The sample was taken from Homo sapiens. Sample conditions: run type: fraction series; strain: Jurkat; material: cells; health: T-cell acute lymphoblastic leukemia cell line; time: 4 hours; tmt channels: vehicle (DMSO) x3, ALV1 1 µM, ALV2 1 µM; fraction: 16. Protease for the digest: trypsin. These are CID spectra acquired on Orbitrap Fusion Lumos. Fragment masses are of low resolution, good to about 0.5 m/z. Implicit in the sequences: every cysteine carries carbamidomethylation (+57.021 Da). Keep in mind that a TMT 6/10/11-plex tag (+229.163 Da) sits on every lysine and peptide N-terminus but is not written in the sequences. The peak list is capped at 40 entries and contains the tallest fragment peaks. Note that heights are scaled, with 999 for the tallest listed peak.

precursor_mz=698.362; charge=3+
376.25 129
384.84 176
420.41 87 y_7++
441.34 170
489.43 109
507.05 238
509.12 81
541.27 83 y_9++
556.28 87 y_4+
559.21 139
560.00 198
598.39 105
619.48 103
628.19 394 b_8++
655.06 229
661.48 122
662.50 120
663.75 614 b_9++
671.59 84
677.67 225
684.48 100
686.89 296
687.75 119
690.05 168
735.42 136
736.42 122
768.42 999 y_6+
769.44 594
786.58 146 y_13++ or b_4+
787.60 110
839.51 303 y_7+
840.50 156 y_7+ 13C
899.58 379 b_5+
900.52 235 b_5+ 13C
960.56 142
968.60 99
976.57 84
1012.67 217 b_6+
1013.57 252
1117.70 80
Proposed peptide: Q[+0.9840]YYTLLNQAPDMLHR
Assignment confidence: 60%
Alternative assignments: QYYTLLNQ[+0.9840]APDMLHR 5%
Measured neutral mass: 2092.064 Da